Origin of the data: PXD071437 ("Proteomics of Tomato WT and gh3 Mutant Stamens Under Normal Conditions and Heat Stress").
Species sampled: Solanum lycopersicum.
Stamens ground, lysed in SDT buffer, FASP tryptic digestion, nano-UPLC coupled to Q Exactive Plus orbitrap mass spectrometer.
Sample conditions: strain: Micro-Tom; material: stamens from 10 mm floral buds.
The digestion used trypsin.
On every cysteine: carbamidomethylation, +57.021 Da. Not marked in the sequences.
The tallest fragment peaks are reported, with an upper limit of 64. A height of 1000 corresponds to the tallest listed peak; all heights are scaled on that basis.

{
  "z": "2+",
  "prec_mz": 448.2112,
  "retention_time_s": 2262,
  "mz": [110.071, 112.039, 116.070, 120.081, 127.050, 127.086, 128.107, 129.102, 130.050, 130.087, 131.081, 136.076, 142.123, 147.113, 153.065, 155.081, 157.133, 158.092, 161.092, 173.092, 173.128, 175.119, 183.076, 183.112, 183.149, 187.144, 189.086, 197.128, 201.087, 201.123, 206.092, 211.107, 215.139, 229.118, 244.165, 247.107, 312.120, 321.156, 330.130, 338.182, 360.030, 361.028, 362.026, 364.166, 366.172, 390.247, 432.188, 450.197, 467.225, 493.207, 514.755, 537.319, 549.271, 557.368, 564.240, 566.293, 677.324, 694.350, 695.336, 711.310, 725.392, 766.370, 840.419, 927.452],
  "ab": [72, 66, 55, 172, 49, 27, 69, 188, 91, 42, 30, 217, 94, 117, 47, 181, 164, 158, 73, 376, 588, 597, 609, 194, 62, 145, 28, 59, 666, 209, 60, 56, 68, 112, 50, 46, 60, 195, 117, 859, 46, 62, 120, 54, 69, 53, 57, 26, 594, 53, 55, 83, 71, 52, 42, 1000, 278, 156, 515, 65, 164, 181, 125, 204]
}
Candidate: (+42.01)-SAEVEYR
Confidence: almost certain, 99%
Runners-up: -
Mods: acetylation on the N-terminus; Molecular formula: C38H58N10O15; Calculated monoisotopic mass: 894.4083 Da; Mass error: -0.5 ppm; Share of listed intensity explained: 62%; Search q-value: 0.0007; Precursor neutral mass: 894.408 Da; Order not shown by the fragments: none
Marked peaks: b1 (130.050) | immonium Y (136.076) | y1-NH3 (158.092) | a2 (173.092) | y1 (175.119) | b2-H2O (183.076) | b2 (201.087) | int. EV-CO (201.123) | int. EV-H2O (211.107) | int. EV (229.118) | b3-H2O (312.120) | y2-NH3 (321.156) | b3 (330.130) | y2 (338.182) | y3-NH3 (450.197) | y3 (467.225) | y4-NH3 (549.271) | y4 (566.293) | y5-H2O (677.324) | y5 (695.336) | y6 (766.370)